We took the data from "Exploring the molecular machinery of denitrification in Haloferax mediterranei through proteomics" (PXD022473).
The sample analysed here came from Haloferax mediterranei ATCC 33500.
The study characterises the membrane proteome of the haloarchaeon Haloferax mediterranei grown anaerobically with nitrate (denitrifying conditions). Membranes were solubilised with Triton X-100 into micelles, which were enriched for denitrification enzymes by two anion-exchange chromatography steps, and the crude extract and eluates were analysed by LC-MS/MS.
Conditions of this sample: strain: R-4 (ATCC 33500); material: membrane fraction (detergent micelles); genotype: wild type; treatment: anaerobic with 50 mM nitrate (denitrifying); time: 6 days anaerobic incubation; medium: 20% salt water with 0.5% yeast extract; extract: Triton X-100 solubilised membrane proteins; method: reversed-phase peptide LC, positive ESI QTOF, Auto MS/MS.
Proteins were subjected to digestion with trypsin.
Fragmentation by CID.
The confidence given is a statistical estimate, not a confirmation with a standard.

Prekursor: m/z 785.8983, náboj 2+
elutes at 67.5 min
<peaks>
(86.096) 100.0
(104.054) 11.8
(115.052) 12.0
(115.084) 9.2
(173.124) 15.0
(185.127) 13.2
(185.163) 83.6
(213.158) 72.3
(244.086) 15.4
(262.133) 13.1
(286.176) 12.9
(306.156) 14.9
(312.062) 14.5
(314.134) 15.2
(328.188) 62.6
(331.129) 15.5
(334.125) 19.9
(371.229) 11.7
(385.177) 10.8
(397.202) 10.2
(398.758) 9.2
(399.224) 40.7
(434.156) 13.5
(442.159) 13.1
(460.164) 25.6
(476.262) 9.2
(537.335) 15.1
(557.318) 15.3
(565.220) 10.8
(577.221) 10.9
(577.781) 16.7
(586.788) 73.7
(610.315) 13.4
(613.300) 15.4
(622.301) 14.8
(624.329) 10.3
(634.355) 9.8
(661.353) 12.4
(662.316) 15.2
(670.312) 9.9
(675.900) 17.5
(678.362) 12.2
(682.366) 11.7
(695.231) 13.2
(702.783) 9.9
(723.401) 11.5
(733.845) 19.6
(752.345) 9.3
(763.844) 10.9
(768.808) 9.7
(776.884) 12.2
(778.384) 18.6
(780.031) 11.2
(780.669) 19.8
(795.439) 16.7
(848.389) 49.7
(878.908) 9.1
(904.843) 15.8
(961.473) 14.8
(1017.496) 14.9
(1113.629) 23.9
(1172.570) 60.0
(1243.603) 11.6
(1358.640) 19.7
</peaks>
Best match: LVDAPNLADGEGIMR (almost certain)
Chemical formula: C66H111N19O23S
Theoretical neutral mass: 1569.7821 Da
Precursor mass error: -0.0 ppm
Share of listed intensity explained: 57%
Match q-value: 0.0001
Protein match: DNA repair and recombination protein RadA (recA, I3R0U8)
Position in protein: 320-334
Organism: Haloferax mediterranei
Residues the ladder does not order: L1-V2, P5-N6, A8-D9, G10-E11, G12-I13, M14-R15
Fragment annotation:
<peaks>
(86.096) 100.0 <immonium L/I>
(104.054) 11.8 <immonium M>
(115.052) 12.0 <none>
(115.084) 9.2 <none>
(173.124) 15.0 <none>
(185.127) 13.2 <int. LA>
(185.163) 83.6 <a2>
(213.158) 72.3 <b2>
(244.086) 15.4 <none>
(262.133) 13.1 <none>
(286.176) 12.9 <none>
(306.156) 14.9 <y2>
(312.062) 14.5 <none>
(314.134) 15.2 <none>
(328.188) 62.6 <b3>
(331.129) 15.5 <none>
(334.125) 19.9 <none>
(371.229) 11.7 <a4>
(385.177) 10.8 <none>
(397.202) 10.2 <none>
(398.758) 9.2 <none>
(399.224) 40.7 <b4>
(434.156) 13.5 <none>
(442.159) 13.1 <none>
(460.164) 25.6 <none>
(476.262) 9.2 <y4>
(537.335) 15.1 <none>
(557.318) 15.3 <none>
(565.220) 10.8 <none>
(577.221) 10.9 <none>
(577.781) 16.7 <y11-H2O²⁺>
(586.788) 73.7 <y11²⁺>
(610.315) 13.4 <b6>
(613.300) 15.4 <y12-H2O²⁺>
(622.301) 14.8 <y12²⁺>
(624.329) 10.3 <none>
(634.355) 9.8 <none>
(661.353) 12.4 <none>
(662.316) 15.2 <y6>
(670.312) 9.9 <none>
(675.900) 17.5 <none>
(678.362) 12.2 <none>
(682.366) 11.7 <none>
(695.231) 13.2 <none>
(702.783) 9.9 <none>
(723.401) 11.5 <b7>
(733.845) 19.6 <none>
(752.345) 9.3 <none>
(763.844) 10.9 <none>
(768.808) 9.7 <none>
(776.884) 12.2 <parent-H2O²⁺>
(778.384) 18.6 <none>
(780.031) 11.2 <none>
(780.669) 19.8 <none>
(795.439) 16.7 <none>
(848.389) 49.7 <y8>
(878.908) 9.1 <none>
(904.843) 15.8 <none>
(961.473) 14.8 <y9>
(1017.496) 14.9 <none>
(1113.629) 23.9 <none>
(1172.570) 60.0 <y11>
(1243.603) 11.6 <y12>
(1358.640) 19.7 <y13>
</peaks>